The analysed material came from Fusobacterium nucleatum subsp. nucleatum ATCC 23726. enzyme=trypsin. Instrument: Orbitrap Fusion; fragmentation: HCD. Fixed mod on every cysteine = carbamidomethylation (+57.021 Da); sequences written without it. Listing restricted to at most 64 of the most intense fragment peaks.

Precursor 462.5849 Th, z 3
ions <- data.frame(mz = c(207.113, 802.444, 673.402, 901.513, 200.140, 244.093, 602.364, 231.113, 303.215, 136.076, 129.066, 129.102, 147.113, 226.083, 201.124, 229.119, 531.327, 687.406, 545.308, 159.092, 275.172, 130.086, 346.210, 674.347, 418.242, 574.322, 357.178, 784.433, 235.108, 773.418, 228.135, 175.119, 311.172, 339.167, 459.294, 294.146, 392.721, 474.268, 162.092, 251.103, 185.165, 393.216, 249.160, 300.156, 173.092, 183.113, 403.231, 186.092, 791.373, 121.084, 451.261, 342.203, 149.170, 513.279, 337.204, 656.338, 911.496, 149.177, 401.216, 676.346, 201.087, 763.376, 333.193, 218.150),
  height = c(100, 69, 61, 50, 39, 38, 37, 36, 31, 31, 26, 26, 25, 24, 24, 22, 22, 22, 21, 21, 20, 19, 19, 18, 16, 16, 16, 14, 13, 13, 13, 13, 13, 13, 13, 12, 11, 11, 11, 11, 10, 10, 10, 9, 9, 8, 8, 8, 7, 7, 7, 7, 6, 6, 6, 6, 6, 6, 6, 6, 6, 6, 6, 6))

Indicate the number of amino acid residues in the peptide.
13 amino acid residues.

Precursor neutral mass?
That works out to 1384.733 Da: (m/z − 1.00728) × 3.

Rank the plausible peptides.
GAENIVEAAIDRK 99%

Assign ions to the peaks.
  129.07 b2
  129.10 y1-18
  130.09 y1-17
  147.11 y1
  300.16 internal VEA
  303.22 y2
  337.20 y6^2+
  339.17 internal ENI-18
  342.20 internal IVE
  357.18 internal ENI
  392.72 y7-18^2+
  393.22 y7-17^2+
  401.22 y3-17
  418.24 y3
  451.26 y8^2+
  531.33 y4
  602.36 y5
  673.40 y6
  784.43 y7-18
  802.44 y7
  901.51 y8

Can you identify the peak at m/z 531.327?
Identity of m/z 531.327: y4 - the last 4 residues (IDRK), charge 1+.

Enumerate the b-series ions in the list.
b2.

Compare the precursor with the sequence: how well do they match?
The m/z calculates to 462.5843, so the error is +1.3 ppm.